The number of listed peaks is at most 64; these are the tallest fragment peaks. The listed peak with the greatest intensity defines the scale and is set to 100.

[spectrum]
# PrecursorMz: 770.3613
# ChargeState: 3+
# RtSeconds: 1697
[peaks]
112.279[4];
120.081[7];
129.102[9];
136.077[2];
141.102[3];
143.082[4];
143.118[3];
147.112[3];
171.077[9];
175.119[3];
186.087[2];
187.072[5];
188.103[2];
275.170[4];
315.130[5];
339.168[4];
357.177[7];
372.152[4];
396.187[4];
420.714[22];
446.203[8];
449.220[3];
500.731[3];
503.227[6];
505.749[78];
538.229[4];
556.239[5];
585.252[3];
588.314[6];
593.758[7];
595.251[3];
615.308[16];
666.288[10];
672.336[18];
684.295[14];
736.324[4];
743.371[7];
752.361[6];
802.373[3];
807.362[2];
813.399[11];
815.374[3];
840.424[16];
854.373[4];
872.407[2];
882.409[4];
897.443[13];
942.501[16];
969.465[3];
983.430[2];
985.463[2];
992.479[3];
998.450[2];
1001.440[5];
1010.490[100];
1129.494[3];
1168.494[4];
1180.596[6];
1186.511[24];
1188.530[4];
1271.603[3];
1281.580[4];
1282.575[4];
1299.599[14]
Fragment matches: {"120.081": "imm F", "129.102": "y1-H2O", "143.082": "int P[Oxidation]G-CO", "147.112": "y1", "171.077": "int P[Oxidation]G", "186.087": "int QG", "187.072": "b2", "275.170": "y3", "315.130": "b3", "339.168": "int P[Oxidation]GPA", "372.152": "b4", "396.187": "int P[Oxidation]GPAG", "420.714": "y10++", "446.203": "int P[Oxidation]GFQ", "449.220": "y11++", "503.227": "int P[Oxidation]GFQG", "505.749": "y12++", "538.229": "b6-H2O", "556.239": "b6", "595.251": "b7-H2O", "615.308": "y7", "666.288": "b8-H2O", "672.336": "y8", "684.295": "b8", "743.371": "y9", "813.399": "y18++", "840.424": "y10", "854.373": "b10", "897.443": "y11", "969.465": "y22++", "983.430": "b11-H2O", "992.479": "y12-H2O", "1001.440": "b11", "1010.490": "y12", "1129.494": "b12", "1168.494": "b13-H2O", "1180.596": "y14", "1186.511": "b13", "1271.603": "a14", "1281.580": "b14-H2O", "1282.575": "b14-NH3", "1299.599": "b14"}
Peptide: GEQGPSGAP[Oxidation]GFQGLP[Oxidation]GPAGPGGEAGK (70%) or anything else (30%)
Neutral mass: 2308.062 Da

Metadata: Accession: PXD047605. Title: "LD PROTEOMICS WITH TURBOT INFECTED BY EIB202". In terms of species, the sample is from Scophthalmus maximus. Digestion was done with trypsin. Which instrument and fragmentation? Q Exactive HF and HCD.